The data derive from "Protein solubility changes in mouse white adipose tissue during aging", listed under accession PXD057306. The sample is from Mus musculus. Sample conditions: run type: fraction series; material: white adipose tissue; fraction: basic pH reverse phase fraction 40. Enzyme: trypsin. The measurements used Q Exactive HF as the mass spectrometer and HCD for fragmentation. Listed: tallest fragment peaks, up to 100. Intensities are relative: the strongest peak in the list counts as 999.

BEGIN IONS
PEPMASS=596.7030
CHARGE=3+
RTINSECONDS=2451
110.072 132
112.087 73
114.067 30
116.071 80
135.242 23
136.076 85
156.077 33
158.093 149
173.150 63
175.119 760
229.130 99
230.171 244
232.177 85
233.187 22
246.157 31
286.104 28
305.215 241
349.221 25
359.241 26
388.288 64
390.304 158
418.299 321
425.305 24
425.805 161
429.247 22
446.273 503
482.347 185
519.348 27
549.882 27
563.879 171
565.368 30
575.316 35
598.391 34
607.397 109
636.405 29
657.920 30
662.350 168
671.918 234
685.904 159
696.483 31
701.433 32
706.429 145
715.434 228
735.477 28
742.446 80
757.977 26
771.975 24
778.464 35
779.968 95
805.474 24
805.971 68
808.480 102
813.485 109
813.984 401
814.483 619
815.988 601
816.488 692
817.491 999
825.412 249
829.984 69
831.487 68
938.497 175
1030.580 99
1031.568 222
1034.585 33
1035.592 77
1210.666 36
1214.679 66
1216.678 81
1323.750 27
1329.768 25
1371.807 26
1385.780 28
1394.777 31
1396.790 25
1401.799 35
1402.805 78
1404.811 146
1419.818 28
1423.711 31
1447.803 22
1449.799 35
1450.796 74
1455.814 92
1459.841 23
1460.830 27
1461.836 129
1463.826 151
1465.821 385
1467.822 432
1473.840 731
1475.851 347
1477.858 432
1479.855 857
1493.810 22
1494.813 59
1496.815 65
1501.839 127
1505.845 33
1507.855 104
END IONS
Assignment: [+304.2071]-IK[+304.2071]LYSESLAR 99%
Elemental formula: C69[13C]14H140N16[15N]4O22
Monoisotopic mass: 1787.0802 Da
Mass error: +3.9 ppm
Observed mass: 1787.087 Da
Assigned peaks: 112.087: Imm-R-NH3; 136.076: Imm-Y; 158.093: y(1)-NH3; 175.119: y(1); 229.130: y(2)-NH3; 246.157: y(2); 305.215: cleaved tag; 359.241: y(3); 390.304: a(1); 418.299: b(1); 425.805: b(2)^2; 429.247: y(4)-NH3; 446.273: y(4); 482.347: b(3)^2; 563.879: b(4)^2; 575.316: y(5); 598.391: b(5)-H2O^2; 607.397: b(5)^2; 662.350: y(6); 671.918: b(6)^2; 685.904: y(9)^2; 706.429: b(7)-H2O^2; 715.434: b(7)^2; 771.975: b(8)^2; 825.412: y(7); 938.497: y(8)